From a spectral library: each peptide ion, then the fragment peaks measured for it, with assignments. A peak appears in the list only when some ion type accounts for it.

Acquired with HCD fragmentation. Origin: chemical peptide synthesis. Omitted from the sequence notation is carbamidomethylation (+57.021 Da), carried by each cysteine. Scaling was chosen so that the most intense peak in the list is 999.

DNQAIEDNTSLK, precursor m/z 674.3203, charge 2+
mz 147.112 | RelativeIntensity 60 | annotation y1;
mz 200.102 | RelativeIntensity 38 | annotation int(QA);
mz 202.081 | RelativeIntensity 23 | annotation a2;
mz 212.066 | RelativeIntensity 35 | annotation b2-H2O;
mz 213.050 | RelativeIntensity 32 | annotation b2-NH3;
mz 230.076 | RelativeIntensity 179 | annotation b2;
mz 243.108 | RelativeIntensity 24 | annotation int(NQ);
mz 260.196 | RelativeIntensity 34 | annotation y2;
mz 313.185 | RelativeIntensity 16 | annotation int(QAI);
mz 314.145 | RelativeIntensity 14 | annotation int(NQA);
mz 330.140 | RelativeIntensity 22 | annotation a3;
mz 340.124 | RelativeIntensity 56 | annotation b3-H2O;
mz 341.108 | RelativeIntensity 143 | annotation b3-NH3;
mz 347.228 | RelativeIntensity 64 | annotation y3;
mz 358.134 | RelativeIntensity 424 | annotation b3;
mz 401.176 | RelativeIntensity 25 | annotation a4;
mz 411.161 | RelativeIntensity 55 | annotation b4-H2O;
mz 412.145 | RelativeIntensity 234 | annotation b4-NH3;
mz 429.171 | RelativeIntensity 670 | annotation b4;
mz 448.275 | RelativeIntensity 40 | annotation y4;
mz 460.238 | RelativeIntensity 23 | annotation y8++;
mz 514.261 | RelativeIntensity 35 | annotation a5;
mz 524.245 | RelativeIntensity 17 | annotation b5-H2O;
mz 525.229 | RelativeIntensity 78 | annotation b5-NH3;
mz 542.255 | RelativeIntensity 168 | annotation b5;
mz 550.781 | RelativeIntensity 237 | annotation y10-H2O++;
mz 559.786 | RelativeIntensity 190 | annotation y10++;
mz 562.318 | RelativeIntensity 79 | annotation y5;
mz 616.808 | RelativeIntensity 15 | annotation y11++;
mz 654.270 | RelativeIntensity 21 | annotation b6-NH3;
mz 665.315 | RelativeIntensity 61 | annotation prec-H2O++;
mz 665.808 | RelativeIntensity 188 | annotation prec-NH3++;
mz 671.297 | RelativeIntensity 29 | annotation b6;
mz 677.344 | RelativeIntensity 242 | annotation y6;
mz 788.376 | RelativeIntensity 70 | annotation y7-H2O;
mz 806.386 | RelativeIntensity 999 | annotation y7;
mz 901.460 | RelativeIntensity 27 | annotation y8-H2O;
mz 902.450 | RelativeIntensity 14 | annotation y8-NH3;
mz 919.470 | RelativeIntensity 845 | annotation y8;
mz 972.496 | RelativeIntensity 18 | annotation y9-H2O;
mz 990.507 | RelativeIntensity 639 | annotation y9;
mz 1101.539 | RelativeIntensity 44 | annotation y10-NH3;
mz 1118.565 | RelativeIntensity 68 | annotation y10
Estimated confidence: 99%

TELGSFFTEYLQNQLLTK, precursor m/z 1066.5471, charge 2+
mz 147.112 | RelativeIntensity 154 | annotation y1;
mz 203.102 | RelativeIntensity 95 | annotation a2;
mz 231.097 | RelativeIntensity 520 | annotation b2;
mz 248.160 | RelativeIntensity 382 | annotation y2;
mz 326.170 | RelativeIntensity 61 | annotation b3-H2O;
mz 344.180 | RelativeIntensity 129 | annotation b3;
mz 361.243 | RelativeIntensity 351 | annotation y3;
mz 401.202 | RelativeIntensity 87 | annotation b4;
mz 460.238 | RelativeIntensity 63 | annotation a5;
mz 470.223 | RelativeIntensity 152 | annotation b5-H2O;
mz 474.326 | RelativeIntensity 231 | annotation y4;
mz 488.233 | RelativeIntensity 117 | annotation b5;
mz 602.386 | RelativeIntensity 135 | annotation y5;
mz 607.310 | RelativeIntensity 82 | annotation a6;
mz 617.288 | RelativeIntensity 229 | annotation b6-H2O;
mz 635.298 | RelativeIntensity 238 | annotation b6;
mz 716.428 | RelativeIntensity 423 | annotation y6;
mz 754.374 | RelativeIntensity 88 | annotation a7;
mz 764.360 | RelativeIntensity 246 | annotation b7-H2O;
mz 782.368 | RelativeIntensity 169 | annotation b7;
mz 844.486 | RelativeIntensity 531 | annotation y7;
mz 865.404 | RelativeIntensity 127 | annotation b8-H2O;
mz 885.955 | RelativeIntensity 62 | annotation y15-H2O++;
mz 894.962 | RelativeIntensity 118 | annotation y15++;
mz 951.497 | RelativeIntensity 316 | annotation y16++;
mz 957.569 | RelativeIntensity 396 | annotation y8;
mz 994.450 | RelativeIntensity 79 | annotation b9-H2O;
mz 1012.455 | RelativeIntensity 105 | annotation b9;
mz 1057.543 | RelativeIntensity 306 | annotation prec-H2O++;
mz 1120.634 | RelativeIntensity 745 | annotation y9;
mz 1157.515 | RelativeIntensity 90 | annotation b10-H2O;
mz 1175.516 | RelativeIntensity 75 | annotation b10;
mz 1249.675 | RelativeIntensity 538 | annotation y10;
mz 1288.598 | RelativeIntensity 74 | annotation b11;
mz 1350.723 | RelativeIntensity 999 | annotation y11;
mz 1416.672 | RelativeIntensity 63 | annotation b12;
mz 1497.786 | RelativeIntensity 945 | annotation y12;
mz 1644.856 | RelativeIntensity 436 | annotation y13;
mz 1731.886 | RelativeIntensity 134 | annotation y14;
mz 1788.899 | RelativeIntensity 141 | annotation y15
Estimated confidence: 99%